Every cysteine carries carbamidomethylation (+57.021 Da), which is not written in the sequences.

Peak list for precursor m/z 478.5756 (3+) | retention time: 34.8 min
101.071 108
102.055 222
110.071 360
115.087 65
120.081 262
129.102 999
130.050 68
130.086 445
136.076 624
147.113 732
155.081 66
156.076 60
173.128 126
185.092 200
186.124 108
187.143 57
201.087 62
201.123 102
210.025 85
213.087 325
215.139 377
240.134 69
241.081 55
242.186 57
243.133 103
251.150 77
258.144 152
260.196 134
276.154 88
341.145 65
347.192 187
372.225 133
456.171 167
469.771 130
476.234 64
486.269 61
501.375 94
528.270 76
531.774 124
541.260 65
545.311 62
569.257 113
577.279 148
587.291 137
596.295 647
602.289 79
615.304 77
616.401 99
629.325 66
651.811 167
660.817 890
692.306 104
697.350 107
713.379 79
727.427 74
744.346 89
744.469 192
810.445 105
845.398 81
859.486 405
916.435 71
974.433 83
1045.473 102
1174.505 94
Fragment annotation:
147.113 → y1
276.154 → y2
347.192 → y3
476.234 → y4
577.279 → y5
692.306 → y6
531.774 → y9^2
596.295 → y10^2
660.817 → y11^2
243.133 → b2
129.102 → y1-H2O
130.086 → y1-NH3
258.144 → y2-H2O
587.291 → y10-H2O^2
651.811 → y11-H2O^2
215.139 → a2
486.269 → RLTD internal
102.055 → imm E
Candidate peptides: {"LEERLTDTEAEK": 0.99}
Theoretical neutral mass: 1432.7046 Da
Precursor mass error: +0.3 ppm
Matched intensity: 49%
Bonds covered: 9 of 11
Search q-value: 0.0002
From protein: Centrosome-associated protein CEP250 (CEP250, Q9BV73)
Location: 1269-1280
Taxon: Homo sapiens
Precursor neutral mass: 1432.705 Da

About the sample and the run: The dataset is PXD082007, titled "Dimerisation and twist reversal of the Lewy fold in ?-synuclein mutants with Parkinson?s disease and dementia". The sample derives from Homo sapiens. The sample: material: brain; extract: sarkosyl-insoluble fraction; method: label-free LC-MS/MS, Q Exactive Plus. Protein cleavage by trypsin. Tandem mass spectra were obtained by HCD.